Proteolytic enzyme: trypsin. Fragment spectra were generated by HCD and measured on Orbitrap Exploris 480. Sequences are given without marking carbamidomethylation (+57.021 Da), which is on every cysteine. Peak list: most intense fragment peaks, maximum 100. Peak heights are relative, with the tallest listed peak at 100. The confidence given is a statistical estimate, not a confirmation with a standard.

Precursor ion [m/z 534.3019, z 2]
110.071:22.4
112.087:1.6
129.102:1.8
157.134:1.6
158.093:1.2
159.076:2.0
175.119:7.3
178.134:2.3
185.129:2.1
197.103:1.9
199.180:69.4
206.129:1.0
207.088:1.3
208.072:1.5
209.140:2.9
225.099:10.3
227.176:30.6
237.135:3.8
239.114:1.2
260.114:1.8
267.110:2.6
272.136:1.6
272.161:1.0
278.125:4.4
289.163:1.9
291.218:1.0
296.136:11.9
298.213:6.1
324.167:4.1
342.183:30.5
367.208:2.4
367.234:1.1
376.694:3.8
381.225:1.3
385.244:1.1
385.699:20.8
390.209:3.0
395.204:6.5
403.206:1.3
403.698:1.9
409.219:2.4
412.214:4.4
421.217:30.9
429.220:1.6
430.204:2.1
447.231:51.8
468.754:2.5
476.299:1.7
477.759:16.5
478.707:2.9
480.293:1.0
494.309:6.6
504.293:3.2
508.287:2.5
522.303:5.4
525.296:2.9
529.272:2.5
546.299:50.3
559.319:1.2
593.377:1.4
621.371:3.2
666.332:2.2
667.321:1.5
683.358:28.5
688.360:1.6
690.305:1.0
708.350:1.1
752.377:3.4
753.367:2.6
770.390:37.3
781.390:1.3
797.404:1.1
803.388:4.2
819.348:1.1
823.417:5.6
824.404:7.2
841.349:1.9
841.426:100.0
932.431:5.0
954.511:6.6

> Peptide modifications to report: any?
No, nothing to report.

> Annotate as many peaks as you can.
175.12 [y_1] | 289.16 [y_2] | 390.21 [y_3] | 447.23 [y_4] | 546.30 [y_5] | 683.36 [y_6] | 342.18 [y_6(2+)] | 770.39 [y_7] | 385.70 [y_7(2+)] | 841.43 [y_8] | 421.22 [y_8(2+)] | 954.51 [y_9] | 477.76 [y_9(2+)] | 227.18 [b_2] | 298.21 [b_3] | 385.24 [b_4] | 522.30 [b_5] | 621.37 [b_6] | 158.09 [y_1-NH3] | 272.14 [y_2-NH3] | 429.22 [y_4-H2O] | 430.20 [y_4-NH3] | 529.27 [y_5-NH3] | 666.33 [y_6-NH3] | 752.38 [y_7-H2O] | 753.37 [y_7-NH3] | 376.69 [y_7-H2O(2+)] | 823.42 [y_8-H2O] | 824.40 [y_8-NH3] | 412.21 [y_8-H2O(2+)] | 468.75 [y_9-H2O(2+)] | 367.23 [b_4-H2O] | 504.29 [b_5-H2O] | 199.18 [a_2] | 494.31 [a_5] | 593.38 [a_6] | 525.30 [parent-H2O(2+)] | 157.13 [internal IA-CO] | 159.08 [internal AS] | 185.13 [internal IA] | 197.10 [internal SH-CO] | 207.09 [internal SH-H2O] | 209.14 [internal HV-CO] | 225.10 [internal SH] | 237.14 [internal HV] | 272.16 [internal IAS] | 278.13 [internal ASH-H2O] | 296.14 [internal ASH] | 324.17 [internal SHV] | 395.20 [internal ASHV] | 409.22 [internal IASH] | 110.07 [imm(H)] | 112.09 [imm(R-NH3)]

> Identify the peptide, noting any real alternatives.
1) LIASHVGTNR: very strong, 99%

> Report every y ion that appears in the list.
y1, y2, y3, y4, y5, y6, y7, y8 and y9.

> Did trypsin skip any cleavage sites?
There are none.